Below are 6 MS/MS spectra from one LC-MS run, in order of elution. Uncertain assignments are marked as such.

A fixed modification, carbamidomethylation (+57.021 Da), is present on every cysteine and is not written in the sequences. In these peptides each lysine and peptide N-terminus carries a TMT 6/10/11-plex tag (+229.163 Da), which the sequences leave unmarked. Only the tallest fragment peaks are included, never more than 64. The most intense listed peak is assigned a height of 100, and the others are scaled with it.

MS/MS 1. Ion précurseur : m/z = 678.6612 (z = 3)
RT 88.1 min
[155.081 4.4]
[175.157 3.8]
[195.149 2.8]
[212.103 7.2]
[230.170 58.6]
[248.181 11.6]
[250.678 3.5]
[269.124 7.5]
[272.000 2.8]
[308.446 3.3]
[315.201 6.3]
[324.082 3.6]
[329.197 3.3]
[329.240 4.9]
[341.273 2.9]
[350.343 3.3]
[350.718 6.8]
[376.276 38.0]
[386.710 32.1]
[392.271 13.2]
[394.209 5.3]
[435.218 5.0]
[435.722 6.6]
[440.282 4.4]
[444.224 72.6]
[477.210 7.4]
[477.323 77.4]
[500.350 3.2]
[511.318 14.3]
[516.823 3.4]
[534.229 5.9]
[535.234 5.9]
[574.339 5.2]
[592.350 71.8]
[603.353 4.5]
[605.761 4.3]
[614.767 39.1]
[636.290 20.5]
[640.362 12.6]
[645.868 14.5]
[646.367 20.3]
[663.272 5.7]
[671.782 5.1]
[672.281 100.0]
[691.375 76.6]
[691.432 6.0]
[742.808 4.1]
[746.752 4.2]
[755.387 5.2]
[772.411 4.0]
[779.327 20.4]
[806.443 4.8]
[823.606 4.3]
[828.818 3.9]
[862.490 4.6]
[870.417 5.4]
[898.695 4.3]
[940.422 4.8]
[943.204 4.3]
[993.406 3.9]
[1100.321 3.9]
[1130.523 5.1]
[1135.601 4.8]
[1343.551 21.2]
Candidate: RAAEDDED(-18.01)DDVDTK - unlikely, 35%; RAAEDDEDD(-18.01)DVDTK - unlikely, 35%; RAAEDDE(-18.01)DDDVDTK - unlikely, 15%
The fragments leave the site open.
Taxon: Homo sapiens
Observed mass: 2032.962 Da
What each peak is (top candidate):
b10++	672.281
y2	477.323
b6++	444.224
y3	592.350
cleaved tag	230.170
b9++	614.767
y1	376.276
b5++	386.710
b10	1343.551
b12++	779.327
b3-NH3	511.318
b4-NH3	640.362
b10-H2O++	663.272
b6-NH3	870.417
b5-NH3	755.387
y3-H2O	574.339
b6-H2O++	435.218
y5	806.443
b2-NH3	440.282
b9-H2O++	605.761
b5	772.411
b4++	329.197
a3	500.350

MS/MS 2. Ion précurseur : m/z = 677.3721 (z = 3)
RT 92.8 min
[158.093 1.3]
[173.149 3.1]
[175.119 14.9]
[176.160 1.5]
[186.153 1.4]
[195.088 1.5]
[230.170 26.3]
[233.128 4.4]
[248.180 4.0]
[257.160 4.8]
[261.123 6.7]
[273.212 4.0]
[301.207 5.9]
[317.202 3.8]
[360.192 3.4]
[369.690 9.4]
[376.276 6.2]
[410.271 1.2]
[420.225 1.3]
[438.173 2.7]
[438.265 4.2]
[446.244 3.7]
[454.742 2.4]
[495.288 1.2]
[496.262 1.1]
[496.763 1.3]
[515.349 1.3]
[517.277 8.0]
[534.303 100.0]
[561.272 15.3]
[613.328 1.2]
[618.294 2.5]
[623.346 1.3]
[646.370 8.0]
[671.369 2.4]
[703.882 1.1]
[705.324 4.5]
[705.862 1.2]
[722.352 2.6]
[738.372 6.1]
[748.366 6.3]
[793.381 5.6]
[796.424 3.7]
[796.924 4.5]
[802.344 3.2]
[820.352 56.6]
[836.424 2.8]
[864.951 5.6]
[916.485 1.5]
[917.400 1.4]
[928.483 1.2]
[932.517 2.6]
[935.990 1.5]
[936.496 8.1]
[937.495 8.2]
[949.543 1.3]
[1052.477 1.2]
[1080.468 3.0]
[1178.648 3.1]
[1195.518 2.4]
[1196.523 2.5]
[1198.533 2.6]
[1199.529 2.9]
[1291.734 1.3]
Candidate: AHGQDLGTAGSCLRK via the M+1 peak - confident, 99%
Modifications: only the fixed ones
Calculated monoisotopic mass: 2028.0940 Da
Intensity explained: 25%
Backbone bonds with an ion: 9 of 14
Taxon: Homo sapiens
Observed mass: 2029.094 Da (M+1 peak)
What each peak is:
cleaved tag	230.170
b5++	369.690
y10++	646.370
y1	376.276
b5	738.372
b1	301.207
y14++	864.951
y13++ 13C	796.924
b2	438.265
a1	273.212
y13++	796.424
y9	1178.648
y6-NH3	932.517
b7++	454.742
y2-NH3	515.349
y6	949.543
b4	623.346
b8-H2O++ 13C	496.763
y10	1291.734
a2	410.271
b3	495.288
y11++	703.882
b8-H2O++	496.262

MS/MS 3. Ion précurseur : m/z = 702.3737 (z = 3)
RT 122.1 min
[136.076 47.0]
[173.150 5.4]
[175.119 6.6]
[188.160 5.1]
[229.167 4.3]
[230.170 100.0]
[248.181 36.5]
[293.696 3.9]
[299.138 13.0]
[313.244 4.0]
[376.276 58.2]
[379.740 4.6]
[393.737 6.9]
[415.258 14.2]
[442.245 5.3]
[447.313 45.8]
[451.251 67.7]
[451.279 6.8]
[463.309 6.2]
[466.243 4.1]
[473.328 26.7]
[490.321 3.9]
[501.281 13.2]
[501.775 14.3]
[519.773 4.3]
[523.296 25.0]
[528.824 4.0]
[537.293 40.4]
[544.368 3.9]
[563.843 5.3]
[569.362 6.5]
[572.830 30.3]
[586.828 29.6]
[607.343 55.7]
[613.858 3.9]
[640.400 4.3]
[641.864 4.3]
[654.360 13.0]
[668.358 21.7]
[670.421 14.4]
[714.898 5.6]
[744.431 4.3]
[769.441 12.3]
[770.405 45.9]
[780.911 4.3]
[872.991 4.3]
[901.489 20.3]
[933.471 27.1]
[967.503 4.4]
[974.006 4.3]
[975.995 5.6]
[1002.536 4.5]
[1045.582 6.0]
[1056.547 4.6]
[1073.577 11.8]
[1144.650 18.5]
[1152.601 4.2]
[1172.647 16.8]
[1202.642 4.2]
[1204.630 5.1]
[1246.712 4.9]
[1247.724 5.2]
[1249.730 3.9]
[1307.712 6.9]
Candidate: SLRAEDTAVYYCAK - confident, 99%
Modifications: only the fixed ones
Calculated monoisotopic mass: 2104.1029 Da
Intensity explained: 68%
Backbone bonds with an ion: 10 of 13
Observed mass: 2104.099 Da
What each peak is:
cleaved tag	230.170
b6++	451.251
y1	376.276
y3	607.343
immonium Y	136.076
y4	770.405
y2	447.313
b8++	537.293
b9++	586.828
y5	933.471
b10++	668.358
b6	901.489
a9	1144.650
b9	1172.647
b7++	501.775
b5-NH3	769.441
b8	1073.577
b5++	393.737
b3-NH3	569.362
a8	1045.582
b6-H2O++	442.245
y8	1204.630
b8-NH3	1056.547
b7	1002.536
b4-NH3	640.400
b3++	293.696

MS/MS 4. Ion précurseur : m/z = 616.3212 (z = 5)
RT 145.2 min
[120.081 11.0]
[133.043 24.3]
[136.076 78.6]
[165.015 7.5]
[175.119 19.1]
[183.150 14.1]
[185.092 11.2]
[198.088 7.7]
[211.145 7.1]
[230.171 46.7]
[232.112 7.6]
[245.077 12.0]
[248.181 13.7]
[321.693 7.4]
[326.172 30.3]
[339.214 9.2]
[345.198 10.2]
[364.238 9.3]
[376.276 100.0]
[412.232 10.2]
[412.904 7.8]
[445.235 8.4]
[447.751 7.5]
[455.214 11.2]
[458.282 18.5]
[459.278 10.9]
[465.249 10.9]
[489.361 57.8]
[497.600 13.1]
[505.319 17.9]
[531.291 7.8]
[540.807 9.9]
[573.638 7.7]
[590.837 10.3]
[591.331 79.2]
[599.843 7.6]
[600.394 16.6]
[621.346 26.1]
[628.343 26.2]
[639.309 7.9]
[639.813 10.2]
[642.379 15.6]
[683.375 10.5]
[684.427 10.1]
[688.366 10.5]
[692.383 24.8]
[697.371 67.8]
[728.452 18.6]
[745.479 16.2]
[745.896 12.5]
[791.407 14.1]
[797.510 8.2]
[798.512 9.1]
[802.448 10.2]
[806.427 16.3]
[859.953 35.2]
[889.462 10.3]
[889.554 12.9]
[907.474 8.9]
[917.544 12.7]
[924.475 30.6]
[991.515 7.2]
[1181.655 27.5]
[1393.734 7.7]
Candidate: DLYANTVLSGGTTMYPGIADRM(+15.99)Q(+0.98)K - unlikely, 30%; DLYANTVLSGGTTMYP(+15.99)GIADRMQK via the M+1 peak - unlikely, 25%; DLYANTVLSGGTTMYPGIADRM(+15.99)QK via the M+1 peak - unlikely, 20%; DLYANTVLSGGTTM(+15.99)YPGIADRMQK via the M+1 peak - unlikely, 10%
Observed mass: 3076.570 Da
What each peak is (top candidate):
y1	376.276
immonium Y	136.076
cleaved tag	230.171
b3	621.346
b4	692.383
b2	458.282
y2	505.319
b5	806.427
b6-H2O	889.462
b1	345.198
b6	907.474

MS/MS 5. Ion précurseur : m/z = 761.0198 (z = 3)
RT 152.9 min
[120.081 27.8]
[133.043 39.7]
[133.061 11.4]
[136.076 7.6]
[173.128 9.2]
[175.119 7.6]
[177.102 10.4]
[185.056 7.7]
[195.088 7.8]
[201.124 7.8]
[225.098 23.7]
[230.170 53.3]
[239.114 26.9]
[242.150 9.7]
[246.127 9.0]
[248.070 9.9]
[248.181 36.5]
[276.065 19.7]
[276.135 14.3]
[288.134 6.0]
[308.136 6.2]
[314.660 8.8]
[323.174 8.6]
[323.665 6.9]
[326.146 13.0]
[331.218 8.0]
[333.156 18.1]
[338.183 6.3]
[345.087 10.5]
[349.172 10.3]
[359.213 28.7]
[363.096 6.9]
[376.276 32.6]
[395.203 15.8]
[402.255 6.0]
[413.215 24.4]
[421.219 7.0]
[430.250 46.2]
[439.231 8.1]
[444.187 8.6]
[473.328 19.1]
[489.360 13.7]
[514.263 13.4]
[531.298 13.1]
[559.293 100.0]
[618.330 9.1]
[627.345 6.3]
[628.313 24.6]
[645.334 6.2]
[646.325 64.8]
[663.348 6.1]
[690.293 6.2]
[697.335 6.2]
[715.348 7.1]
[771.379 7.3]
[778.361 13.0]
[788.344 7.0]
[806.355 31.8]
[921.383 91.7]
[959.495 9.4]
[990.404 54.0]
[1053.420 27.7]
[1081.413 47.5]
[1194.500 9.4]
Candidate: EAESCDCLQGFQLTHSLG - confident, 99%
Modifications: only the fixed ones
Calculated monoisotopic mass: 2280.0354 Da
Intensity explained: 74%
Backbone bonds with an ion: 12 of 17
Observed mass: 2280.038 Da
What each peak is:
b3	559.293
b6	921.383
b4	646.325
cleaved tag	230.170
b7	1081.413
b2	430.250
immonium C(cam)	133.043
b5	806.355
b1	359.213
immonium F	120.081
a7	1053.420
internal TH	239.114
b4-H2O	628.313
y4	413.215
internal HS	225.098
internal CD	276.065
internal QGF	333.156
y4-H2O	395.203
internal FQ	276.135
y5	514.263
a3	531.298
internal THS	326.146
a5	778.361
internal SCD-H2O	345.087
internal SC	248.070
internal LQ	242.150
b8	1194.500
y9	959.495
internal SL-CO	173.128
a4	618.330
internal LTHS	439.231
a1	331.218
internal SL	201.124
b5-H2O	788.344
internal SCD	363.096
y6	627.345
internal HSL	338.183
internal THS-H2O	308.136
a2	402.255

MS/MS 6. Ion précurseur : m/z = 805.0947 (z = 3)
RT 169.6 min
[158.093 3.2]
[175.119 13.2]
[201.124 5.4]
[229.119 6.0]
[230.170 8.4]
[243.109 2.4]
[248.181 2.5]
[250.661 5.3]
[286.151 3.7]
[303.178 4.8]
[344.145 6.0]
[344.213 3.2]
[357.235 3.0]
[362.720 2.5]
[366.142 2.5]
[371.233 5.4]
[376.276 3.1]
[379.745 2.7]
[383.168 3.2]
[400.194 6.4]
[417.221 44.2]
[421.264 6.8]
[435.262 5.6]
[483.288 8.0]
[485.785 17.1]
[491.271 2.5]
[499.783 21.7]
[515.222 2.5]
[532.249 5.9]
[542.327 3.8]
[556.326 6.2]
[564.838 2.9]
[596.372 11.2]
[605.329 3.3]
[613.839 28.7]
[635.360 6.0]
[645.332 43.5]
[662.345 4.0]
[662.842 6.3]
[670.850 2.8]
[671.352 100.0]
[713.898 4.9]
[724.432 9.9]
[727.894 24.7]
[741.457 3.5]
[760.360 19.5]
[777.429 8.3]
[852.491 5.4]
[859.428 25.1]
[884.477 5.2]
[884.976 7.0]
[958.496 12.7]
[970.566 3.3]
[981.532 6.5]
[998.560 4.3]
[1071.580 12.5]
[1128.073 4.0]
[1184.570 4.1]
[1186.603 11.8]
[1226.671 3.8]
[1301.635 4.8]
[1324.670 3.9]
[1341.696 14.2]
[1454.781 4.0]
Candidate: NRLQQELDDLVVDLDNQR via the M+1 peak - confident, 99%
Modifications: only the fixed ones
Calculated monoisotopic mass: 2411.2608 Da
Intensity explained: 89%
Backbone bonds with an ion: 16 of 17
Taxon: Homo sapiens
Observed mass: 2412.262 Da (M+1 peak)
What each peak is:
b9++	671.352
y3	417.221
y5	645.332
b8++	613.839
y7	859.428
b10++	727.894
b6++	499.783
y6	760.360
b9	1341.696
y1	175.119
y8	958.496
y9	1071.580
y10	1186.603
b3-NH3	596.372
b4-NH3	724.432
cleaved tag	230.170
b11++	777.429
b2-NH3	483.288
b13++ 13C	884.976
b6-NH3	981.532
y3-NH3	400.194
b9-NH3++	662.842
b7++	556.326
internal LD	229.119
internal LDD	344.145
y4	532.249
b5++	435.262
b4++	371.233
internal LD-CO	201.124
b5-NH3	852.491
b2++	250.661
b13++	884.477
y11	1301.635
y2	303.178
b6	998.560
b10	1454.781
b9-H2O++	662.345
b9-NH3	1324.670
b8	1226.671
y2-NH3	286.151
b4	741.457
a6	970.566
b8-NH3++	605.329
b1	344.213
y1-NH3	158.093
b4-NH3++	362.720
b6-NH3++	491.271
y4-NH3	515.222
internal NQ	243.109

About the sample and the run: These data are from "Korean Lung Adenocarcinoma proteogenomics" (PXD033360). Species: Homo sapiens. The protease used was trypsin. Fragment spectra were generated by HCD and measured on Q Exactive.